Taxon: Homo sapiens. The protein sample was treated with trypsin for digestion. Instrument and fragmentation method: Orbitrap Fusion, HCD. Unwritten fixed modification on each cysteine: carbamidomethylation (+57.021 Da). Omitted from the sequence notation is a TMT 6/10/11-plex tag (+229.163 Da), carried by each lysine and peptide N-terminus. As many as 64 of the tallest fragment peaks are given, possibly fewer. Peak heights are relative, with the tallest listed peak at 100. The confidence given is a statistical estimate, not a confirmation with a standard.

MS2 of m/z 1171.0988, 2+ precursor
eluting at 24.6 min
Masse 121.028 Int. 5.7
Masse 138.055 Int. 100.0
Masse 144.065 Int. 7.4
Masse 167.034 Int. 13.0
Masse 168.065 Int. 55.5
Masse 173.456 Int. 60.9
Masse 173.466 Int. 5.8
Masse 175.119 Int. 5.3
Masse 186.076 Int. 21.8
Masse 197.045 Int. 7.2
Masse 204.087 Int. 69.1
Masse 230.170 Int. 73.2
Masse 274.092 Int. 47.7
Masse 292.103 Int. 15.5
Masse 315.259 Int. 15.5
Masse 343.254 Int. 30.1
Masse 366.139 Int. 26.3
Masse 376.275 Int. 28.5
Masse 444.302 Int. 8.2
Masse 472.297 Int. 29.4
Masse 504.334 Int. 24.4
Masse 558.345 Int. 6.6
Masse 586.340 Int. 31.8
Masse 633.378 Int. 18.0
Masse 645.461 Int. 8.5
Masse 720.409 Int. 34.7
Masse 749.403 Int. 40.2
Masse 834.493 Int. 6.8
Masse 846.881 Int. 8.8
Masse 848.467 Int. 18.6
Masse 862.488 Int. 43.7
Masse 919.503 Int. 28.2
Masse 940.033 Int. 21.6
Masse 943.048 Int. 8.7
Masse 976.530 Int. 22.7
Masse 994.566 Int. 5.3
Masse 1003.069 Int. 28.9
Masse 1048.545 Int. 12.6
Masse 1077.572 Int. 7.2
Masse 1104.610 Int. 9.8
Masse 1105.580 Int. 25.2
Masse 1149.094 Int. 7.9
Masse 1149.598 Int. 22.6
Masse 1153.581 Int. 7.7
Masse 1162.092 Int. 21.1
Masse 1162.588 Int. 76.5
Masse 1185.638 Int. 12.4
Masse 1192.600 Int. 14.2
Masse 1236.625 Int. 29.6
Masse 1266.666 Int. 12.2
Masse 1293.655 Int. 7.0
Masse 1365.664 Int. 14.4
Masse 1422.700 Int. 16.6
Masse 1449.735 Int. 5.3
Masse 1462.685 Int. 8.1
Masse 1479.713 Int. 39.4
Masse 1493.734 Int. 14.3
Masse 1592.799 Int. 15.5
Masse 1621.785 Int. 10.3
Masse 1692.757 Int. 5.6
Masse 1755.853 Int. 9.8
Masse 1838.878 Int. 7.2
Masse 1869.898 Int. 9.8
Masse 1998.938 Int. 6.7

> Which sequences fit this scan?
IENYINESTEAQSEQK
Estimated confidence: 0.99
Not ruled out: none found

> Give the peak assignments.
230.170 -> tag ion; 315.259 -> a1; 343.254 -> b1; 376.275 -> y1; 444.302 -> a2; 472.297 -> b2; 504.334 -> y2; 558.345 -> a3; 586.340 -> b3; 633.378 -> y3; 720.409 -> y4; 749.403 -> b4; 834.493 -> a5; 848.467 -> y5; 862.488 -> b5; 919.503 -> y6; 976.530 -> b6; 1048.545 -> y7; 1077.572 -> a7; 1105.580 -> b7; 1149.598 -> y8; 1162.092 -> prec-H2O++; 1162.588 -> prec-NH3++; 1192.600 -> b8; 1236.625 -> y9; 1293.655 -> b9; 1365.664 -> y10; 1422.700 -> b10; 1462.685 -> y11-NH3; 1479.713 -> y11; 1493.734 -> b11; 1592.799 -> y12; 1621.785 -> b12; 1755.853 -> y13; 1869.898 -> y14; 1998.938 -> y15